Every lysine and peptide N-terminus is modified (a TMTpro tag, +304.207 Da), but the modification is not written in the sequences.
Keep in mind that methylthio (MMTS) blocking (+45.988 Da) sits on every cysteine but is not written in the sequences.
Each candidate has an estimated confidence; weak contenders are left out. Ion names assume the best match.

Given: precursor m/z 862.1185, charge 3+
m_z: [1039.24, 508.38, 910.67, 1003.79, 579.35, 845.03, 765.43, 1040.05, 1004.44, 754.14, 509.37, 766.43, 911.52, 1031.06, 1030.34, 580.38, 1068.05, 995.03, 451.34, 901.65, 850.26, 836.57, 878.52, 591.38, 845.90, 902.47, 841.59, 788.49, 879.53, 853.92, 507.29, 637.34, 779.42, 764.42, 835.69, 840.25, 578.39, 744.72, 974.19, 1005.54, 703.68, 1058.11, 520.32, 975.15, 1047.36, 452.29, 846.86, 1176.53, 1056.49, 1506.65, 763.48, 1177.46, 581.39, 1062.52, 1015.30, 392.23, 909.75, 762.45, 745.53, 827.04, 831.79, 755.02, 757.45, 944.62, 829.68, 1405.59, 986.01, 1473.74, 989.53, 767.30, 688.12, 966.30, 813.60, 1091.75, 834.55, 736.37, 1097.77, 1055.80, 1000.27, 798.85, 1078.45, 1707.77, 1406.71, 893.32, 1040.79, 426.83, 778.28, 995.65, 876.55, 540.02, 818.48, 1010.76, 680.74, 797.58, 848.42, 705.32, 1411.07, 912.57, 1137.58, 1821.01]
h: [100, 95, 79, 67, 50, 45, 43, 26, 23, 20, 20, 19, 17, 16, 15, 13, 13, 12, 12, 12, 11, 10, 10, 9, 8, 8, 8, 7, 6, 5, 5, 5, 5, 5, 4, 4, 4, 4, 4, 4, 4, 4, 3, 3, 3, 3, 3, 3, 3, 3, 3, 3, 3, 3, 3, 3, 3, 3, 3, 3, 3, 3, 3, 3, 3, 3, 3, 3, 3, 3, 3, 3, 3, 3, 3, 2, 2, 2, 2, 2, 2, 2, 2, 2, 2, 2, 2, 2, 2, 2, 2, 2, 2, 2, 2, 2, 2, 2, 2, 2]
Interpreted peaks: 451.34: y1 +K; 508.38: y2 +G; 579.35: y3 +A; 765.43: y4 +W; 878.52: y5 +L; 392.23: b1 +S; 520.32: b3 +GA; 591.38: b4 +A; 705.32: b6 +GG; 762.45: b7 +G; 876.55: b9 +GG; 1062.52: b10 +W; 1176.53: b11 +N; 1405.59: b13 +DN; 1506.65: b14 +T; 754.14: b14²⁺; 853.92: b16²⁺ +SL; 910.67: b17²⁺ +L; 1003.79: b18²⁺ +W; 1039.24: b19²⁺ +A; 637.34: b12-H2O²⁺; 845.03: b16-H2O²⁺; 901.65: b17-H2O²⁺; 452.29: y1 13C; 509.37: y2 13C; 580.38: y3 13C; 766.43: y4 13C; 879.53: y5 13C; 1406.71: b13 13C
Candidate: SGAAGGGGGWNDNTSLLWAGK
Confidence: almost certain
Runners-up: none
Monoisotopic mass: 2583.3327 Da
Explained intensity: 65%
Bonds covered: 15 of 20
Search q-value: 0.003
Source protein: ALK tyrosine kinase receptor (ALK, Q9UM73)
Protein's organism: Homo sapiens
Precursor neutral mass: 2583.334 Da
Specificity: one end was not made by the enzyme

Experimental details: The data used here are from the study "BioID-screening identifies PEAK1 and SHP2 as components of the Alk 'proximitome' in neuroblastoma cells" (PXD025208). The sample was prepared from Homo sapiens. The sample: strain: neuroblastoma cell line expressing inducible ALK-BirA*; material: cells; extract: streptavidin pull-down of biotinylated proteins. The digest was prepared with trypsin. Fragmentation: CID; instrument: Orbitrap Fusion Lumos. Fragment masses are of low resolution, good to about 0.5 m/z.